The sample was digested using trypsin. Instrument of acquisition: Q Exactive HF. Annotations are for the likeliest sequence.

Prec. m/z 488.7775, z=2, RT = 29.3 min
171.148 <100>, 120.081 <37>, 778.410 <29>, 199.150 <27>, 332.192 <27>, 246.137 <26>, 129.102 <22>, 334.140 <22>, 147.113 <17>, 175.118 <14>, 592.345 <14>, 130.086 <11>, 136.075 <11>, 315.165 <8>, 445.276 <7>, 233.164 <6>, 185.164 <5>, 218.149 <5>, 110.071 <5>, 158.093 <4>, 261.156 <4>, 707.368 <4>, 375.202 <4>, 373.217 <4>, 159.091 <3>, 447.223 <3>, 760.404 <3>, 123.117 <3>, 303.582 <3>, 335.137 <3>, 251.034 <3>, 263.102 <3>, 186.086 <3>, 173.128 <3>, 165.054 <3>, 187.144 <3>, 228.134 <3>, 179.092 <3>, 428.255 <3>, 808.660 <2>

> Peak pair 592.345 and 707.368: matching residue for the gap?
A difference of 115.023 is observed; it matches aspartate (D), residue mass 115.027.

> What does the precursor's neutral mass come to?
The value is 975.540 Da, the product of (m/z − 1.00728) and 2.

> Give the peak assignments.
120.08 -> Imm-F; 129.10 -> y1-H2O+; 130.09 -> y1-NH3+; 147.11 -> y1+; 158.09 -> internal NA-CO; 171.15 -> a2+; 186.09 -> internal NA; 218.15 -> y2+; 228.13 -> internal IN; 263.10 -> internal DF; 315.17 -> y3-NH3+; 332.19 -> y3+; 334.14 -> internal ADF; 375.20 -> internal FIN; 428.26 -> y4-NH3+; 445.28 -> y4+; 447.22 -> internal ADFI; 592.35 -> y5+; 707.37 -> y6+; 760.40 -> y7-H2O+; 778.41 -> y7+

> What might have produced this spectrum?
VVADFINAK
Conf.: near certain, 99%

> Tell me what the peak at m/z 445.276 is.
That peak, m/z 445.276, is y4+: the last 4 residues (INAK), charge 1+.

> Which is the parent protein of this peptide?
cysteine desulfurase (PF0164, Q8U4C4), residues 68 to 76.

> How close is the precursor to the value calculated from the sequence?
The theoretical m/z is 488.7767, which gives an error of +1.6 ppm.

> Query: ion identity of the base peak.
The ion observed at m/z 171.148 is a2+. It represents the first 2 residues (VV), charge 1+, minus CO.